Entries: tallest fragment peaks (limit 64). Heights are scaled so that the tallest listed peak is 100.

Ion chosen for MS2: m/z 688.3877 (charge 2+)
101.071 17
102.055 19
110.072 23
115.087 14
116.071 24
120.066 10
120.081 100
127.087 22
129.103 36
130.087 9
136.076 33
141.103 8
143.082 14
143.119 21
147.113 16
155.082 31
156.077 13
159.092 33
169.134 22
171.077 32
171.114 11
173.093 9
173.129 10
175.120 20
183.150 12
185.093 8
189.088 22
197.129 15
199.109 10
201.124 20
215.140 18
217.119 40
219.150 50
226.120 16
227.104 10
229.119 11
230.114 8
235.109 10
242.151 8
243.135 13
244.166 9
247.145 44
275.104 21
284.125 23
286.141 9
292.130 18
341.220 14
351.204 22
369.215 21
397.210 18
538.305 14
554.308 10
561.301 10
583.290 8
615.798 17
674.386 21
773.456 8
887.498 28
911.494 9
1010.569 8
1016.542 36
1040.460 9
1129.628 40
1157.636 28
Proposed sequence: VFLENVIRDAVT (prob. 99%)
Calculated mass: 1374.7507 Da; Precursor error: +7.4 ppm; Bond coverage: 8 of 11; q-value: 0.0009; Termini: one end was not made by the enzyme; Stretches of unproven order: V1-F2, R8-A10
Fragment ions:
ion	m/z
y1+	120.066
y5+	561.301
y6+	674.386
y7+	773.456
y8+	887.498
y9+	1016.542
y10+	1129.628
b2+	247.145
b10+	1157.636
y1-H2O+	102.055
y2-H2O+	201.124
a2+	219.150
int(DAV)	286.141
imm F	120.081

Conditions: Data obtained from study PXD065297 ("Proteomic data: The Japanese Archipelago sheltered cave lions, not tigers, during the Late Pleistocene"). Recorded for this sample: organism: Panthera tigris; material: bone; setting: modern museum specimen; extract: ammonium bicarbonate extraction, trypsin digestion. Protein cleavage by trypsin. The mass spectrometer used was Orbitrap Exploris 480, with HCD as the fragmentation method.